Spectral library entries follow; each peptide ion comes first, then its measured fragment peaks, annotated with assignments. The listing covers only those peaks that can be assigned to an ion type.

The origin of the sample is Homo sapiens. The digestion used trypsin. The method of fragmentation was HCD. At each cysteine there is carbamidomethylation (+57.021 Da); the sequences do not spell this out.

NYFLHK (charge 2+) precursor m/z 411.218
110.071; 395 "imm(H)" | 120.081; 284 "imm(F)" | 129.102; 210 "y1-H2O" |
130.086; 104 "y1-NH3" | 136.075; 816 "imm(Y)" | 147.113; 164 "y1" |
223.155; 39 "internal-LH-CO" | 250.118; 999 "a2" | 251.150; 205 "internal-LH" |
261.087; 46 "b2-NH3" | 266.160; 315 "y2-H2O" | 278.113; 132 "b2" |
284.171; 462 "y2" | 345.685; 30 "y5-NH3++" | 354.196; 102 "y5++" |
379.244; 79 "y3-H2O" | 397.254; 225 "y3" | 398.216; 321 "internal-FLH" |
402.705; 60 "precursor-NH3++" | 425.182; 82 "b3" | 526.311; 61 "y4-H2O" |
544.323; 883 "y4" | 561.280; 47 "internal-YFLH" | 707.386; 268 "y5"
Match confidence: 98%